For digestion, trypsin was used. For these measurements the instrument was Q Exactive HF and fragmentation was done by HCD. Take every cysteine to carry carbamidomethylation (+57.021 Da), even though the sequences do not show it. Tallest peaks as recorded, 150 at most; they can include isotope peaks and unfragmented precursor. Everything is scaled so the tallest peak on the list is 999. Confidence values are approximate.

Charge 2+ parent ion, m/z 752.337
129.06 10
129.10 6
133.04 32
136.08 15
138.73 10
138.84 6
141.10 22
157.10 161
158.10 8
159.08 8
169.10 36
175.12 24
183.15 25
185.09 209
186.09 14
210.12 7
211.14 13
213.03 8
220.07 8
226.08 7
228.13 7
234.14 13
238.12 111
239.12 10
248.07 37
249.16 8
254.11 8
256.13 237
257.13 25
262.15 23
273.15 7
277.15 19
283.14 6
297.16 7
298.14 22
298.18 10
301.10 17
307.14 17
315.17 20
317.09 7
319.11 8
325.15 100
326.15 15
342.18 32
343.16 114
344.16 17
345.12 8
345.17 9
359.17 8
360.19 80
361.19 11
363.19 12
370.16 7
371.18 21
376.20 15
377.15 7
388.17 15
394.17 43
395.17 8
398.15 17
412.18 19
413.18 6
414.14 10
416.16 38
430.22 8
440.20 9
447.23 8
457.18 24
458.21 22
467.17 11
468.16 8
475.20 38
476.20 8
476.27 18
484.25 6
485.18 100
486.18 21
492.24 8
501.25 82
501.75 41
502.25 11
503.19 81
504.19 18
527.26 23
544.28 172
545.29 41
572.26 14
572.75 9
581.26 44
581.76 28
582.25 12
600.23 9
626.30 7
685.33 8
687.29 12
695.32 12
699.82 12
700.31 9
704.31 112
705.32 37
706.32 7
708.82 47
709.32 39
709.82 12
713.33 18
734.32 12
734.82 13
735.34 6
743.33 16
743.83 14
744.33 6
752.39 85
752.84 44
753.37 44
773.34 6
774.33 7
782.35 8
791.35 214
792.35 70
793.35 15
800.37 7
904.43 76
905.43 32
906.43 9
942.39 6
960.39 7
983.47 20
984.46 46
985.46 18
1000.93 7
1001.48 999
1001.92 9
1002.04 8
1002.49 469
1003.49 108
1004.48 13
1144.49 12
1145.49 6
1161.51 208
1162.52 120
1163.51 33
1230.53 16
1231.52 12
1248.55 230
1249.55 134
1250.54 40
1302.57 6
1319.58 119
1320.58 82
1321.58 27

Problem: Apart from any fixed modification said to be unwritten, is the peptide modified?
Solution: Modifications to report: none.

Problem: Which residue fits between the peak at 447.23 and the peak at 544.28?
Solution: They sit 97.05 apart, and that matches proline (P) (residue mass 97.05).

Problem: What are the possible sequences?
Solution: {"SPASCPLSCPANSR": 0.99}

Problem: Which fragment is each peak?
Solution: y1 175.12, y2 262.15, y4 447.23, y5 544.28, y6 704.31, y7 791.35, y8 904.43, y9 1001.48, y9^2+ 501.25, y10 1161.51, y10^2+ 581.26, y11 1248.55, y12 1319.58, y13^2+ 708.82, b2 185.09, b3 256.13, b4 343.16, b5 503.19, b7 713.33, b8 800.37, b9 960.39, y3-NH3 359.17, y5-NH3 527.26, y6-NH3 687.29, y7-H2O 773.34, y7-NH3 774.33, y9-H2O 983.47, y9-NH3 984.46, y9-H2O^2+ 492.24, y10-NH3 1144.49, y10-H2O^2+ 572.26, y11-H2O 1230.53, y13-H2O^2+ 699.82, b3-H2O 238.12, b4-H2O 325.15, b5-H2O 485.18, b7-H2O 695.32, b8-H2O 782.35, b9-H2O 942.39, a2 157.10, a3 228.13, a4 315.17, a5 475.20, a7 685.33, precursor-H2O^2+ 743.33, PA-CO internal 141.10, AS internal 159.08, PA internal 169.10, PL-CO internal 183.15, PL internal 211.14, SC-CO internal 220.07, SC internal 248.07, PAN internal 283.14, PLS internal 298.18, ASC-H2O internal 301.10, ASC internal 319.11, SCP internal 345.12, CPL internal 371.18, PASC internal 416.16, SCPL internal 458.21, PASCPL internal 626.30, immonium C(cam) 133.04, a2 iso1 158.10, b2 iso1 186.09, b3-H2O iso1 239.12, b3 iso1 257.13, b4-H2O iso1 326.15, b4 iso1 344.16, a5 iso1 476.20, b5-H2O iso1 486.18, y9^2+ iso1 501.75, y9^2+ iso2 502.25, b5 iso1 504.19, y5 iso1 545.29, y10-H2O^2+ iso1 572.75, y10^2+ iso1 581.76, y13-H2O^2+ iso1 700.31, y6 iso1 705.32, y6 iso2 706.32, y13^2+ iso1 709.32, y13^2+ iso2 709.82, precursor-H2O^2+ iso1 743.83, precursor-H2O^2+ iso2 744.33, y7 iso1 792.35, y7 iso2 793.35, y8 iso1 905.43, y8 iso2 906.43, y9-NH3 iso1 985.46, y9 iso1 1002.49, y9 iso2 1003.49, y9 iso3 1004.48, y10-NH3 iso1 1145.49, y10 iso1 1162.52, y10 iso2 1163.51, y11 iso1 1249.55, y11 iso2 1250.54, y12 iso1 1320.58, y12 iso2 1321.58

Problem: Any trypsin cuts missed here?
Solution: No missed sites.